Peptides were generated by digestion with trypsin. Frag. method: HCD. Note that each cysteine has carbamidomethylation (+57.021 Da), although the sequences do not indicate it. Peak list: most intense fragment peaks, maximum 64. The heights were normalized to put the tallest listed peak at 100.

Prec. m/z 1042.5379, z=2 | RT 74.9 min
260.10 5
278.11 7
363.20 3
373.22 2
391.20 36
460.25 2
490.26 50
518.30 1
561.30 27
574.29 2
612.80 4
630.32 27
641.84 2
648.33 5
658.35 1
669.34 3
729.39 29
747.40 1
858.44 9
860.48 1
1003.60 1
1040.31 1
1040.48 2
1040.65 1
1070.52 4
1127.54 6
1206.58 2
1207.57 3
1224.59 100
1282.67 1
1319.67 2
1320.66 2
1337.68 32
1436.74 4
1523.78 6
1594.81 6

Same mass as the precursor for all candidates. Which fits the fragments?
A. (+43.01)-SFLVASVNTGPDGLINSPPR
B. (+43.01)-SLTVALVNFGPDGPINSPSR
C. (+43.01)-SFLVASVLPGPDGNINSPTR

Candidate C. b and y ions matched in the spectrum: 11 for A, 0 for B and 20 for C.

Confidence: 0.99
Ions assigned: 260.10 b(2)-H2O | 278.11 b(2) | 363.20 a(3) | 373.22 y(3) | 391.20 b(3) | 460.25 y(4) | 490.26 b(4) | 561.30 b(5) | 574.29 y(5) | 612.80 y(12)²⁺ | 630.32 b(6)-H2O | 648.33 b(6) | 669.34 y(13)²⁺ | 729.39 b(7)-H2O | 747.40 b(7) | 858.44 y(8) | 860.48 b(8) | 1070.52 y(10) | 1127.54 y(11) | 1206.58 y(12)-H2O | 1207.57 y(12)-NH3 | 1224.59 y(12) | 1319.67 y(13)-H2O | 1320.66 y(13)-H2O isotope | 1337.68 y(13) | 1436.74 y(14) | 1523.78 y(15) | 1594.81 y(16)